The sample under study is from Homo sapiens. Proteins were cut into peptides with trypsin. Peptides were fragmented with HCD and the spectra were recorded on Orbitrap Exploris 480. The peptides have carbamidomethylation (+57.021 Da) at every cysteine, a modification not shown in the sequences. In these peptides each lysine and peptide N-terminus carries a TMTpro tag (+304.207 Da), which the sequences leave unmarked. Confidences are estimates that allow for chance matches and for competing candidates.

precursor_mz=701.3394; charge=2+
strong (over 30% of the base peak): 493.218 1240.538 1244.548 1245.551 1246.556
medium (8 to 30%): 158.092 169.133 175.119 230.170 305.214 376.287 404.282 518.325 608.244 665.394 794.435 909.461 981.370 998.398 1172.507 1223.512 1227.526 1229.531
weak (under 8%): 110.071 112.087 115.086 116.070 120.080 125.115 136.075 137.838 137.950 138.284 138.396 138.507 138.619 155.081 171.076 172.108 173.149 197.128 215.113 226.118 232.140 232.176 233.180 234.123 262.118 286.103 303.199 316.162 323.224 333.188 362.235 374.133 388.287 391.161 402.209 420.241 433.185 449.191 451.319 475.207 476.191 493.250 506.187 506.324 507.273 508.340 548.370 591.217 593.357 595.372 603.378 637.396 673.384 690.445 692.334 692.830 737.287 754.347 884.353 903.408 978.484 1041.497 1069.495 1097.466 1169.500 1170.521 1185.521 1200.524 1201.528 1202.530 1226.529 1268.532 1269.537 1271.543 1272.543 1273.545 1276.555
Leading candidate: VNFEDCTGR
Estimated probability: 99%
Modifications: only the fixed ones
Theoretical neutral mass: 1400.6679 Da
Explained intensity: 41%
Organism: Homo sapiens
Order not fixed by the main ion series: none
Matched peaks: 175.119 = y1, 232.140 = y2, 333.188 = y3, 493.218 = y4, 608.244 = y5, 737.287 = y6, 884.353 = y7, 998.398 = y8, 404.282 = b1, 518.325 = b2, 665.394 = b3, 794.435 = b4, 909.461 = b5, 1069.495 = b6, 158.092 = y1-NH3, 215.113 = y2-NH3, 316.162 = y3-NH3, 475.207 = y4-H2O, 476.191 = y4-NH3, 591.217 = y5-NH3, 981.370 = y8-NH3, 376.287 = a1, 637.396 = a3, 1041.497 = a6, 692.334 = parent-H2O²⁺, 692.830 = parent-NH3²⁺, 391.161 = internal-NFE, 506.187 = internal-NFED, 112.087 = imm. R-NH3, 120.080 = imm. F, 305.214 = whole tag